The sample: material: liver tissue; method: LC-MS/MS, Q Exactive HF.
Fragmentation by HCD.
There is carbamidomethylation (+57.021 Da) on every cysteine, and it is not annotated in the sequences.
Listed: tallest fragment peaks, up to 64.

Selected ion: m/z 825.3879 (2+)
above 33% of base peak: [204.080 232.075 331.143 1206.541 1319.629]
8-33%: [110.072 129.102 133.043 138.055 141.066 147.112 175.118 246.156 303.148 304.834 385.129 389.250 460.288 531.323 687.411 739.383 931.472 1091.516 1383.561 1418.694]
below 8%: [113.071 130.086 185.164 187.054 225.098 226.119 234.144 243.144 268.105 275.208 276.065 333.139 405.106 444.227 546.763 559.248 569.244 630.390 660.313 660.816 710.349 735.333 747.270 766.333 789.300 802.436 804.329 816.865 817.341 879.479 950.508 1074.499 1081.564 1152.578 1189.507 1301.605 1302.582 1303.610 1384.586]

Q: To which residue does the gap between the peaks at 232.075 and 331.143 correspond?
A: The match is valine (V): gap 99.068, residue mass 99.068.

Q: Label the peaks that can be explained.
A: 147.11 -> y1+, 275.21 -> y2+, 389.25 -> y3+, 460.29 -> y4+, 531.32 -> y5+, 630.39 -> y6+, 687.41 -> y7+, 802.44 -> y8+, 931.47 -> y9+, 1091.52 -> y10+, 1206.54 -> y11+, 1319.63 -> y12+, 660.31 -> y12++, 1418.69 -> y13+, 232.08 -> b2+, 331.14 -> b3+, 444.23 -> b4+, 559.25 -> b5+, 129.10 -> y1-H2O+, 130.09 -> y1-NH3+, 1074.50 -> y10-NH3+, 1189.51 -> y11-NH3+, 1301.61 -> y12-H2O+, 1302.58 -> y12-NH3+, 133.04 -> a1+, 204.08 -> a2+, 303.15 -> a3+, 816.87 -> prec-NH3++, 243.14 -> internal NK, 276.07 -> internal DC, 405.11 -> internal DCE, 660.82 -> y12++ iso1

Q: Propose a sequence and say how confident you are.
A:
  CAVLDCEDGVAANKK (99%)

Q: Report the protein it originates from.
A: Citramalyl-CoA lyase, mitochondrial (CLYBL, Q8N0X4), residues 69 to 83.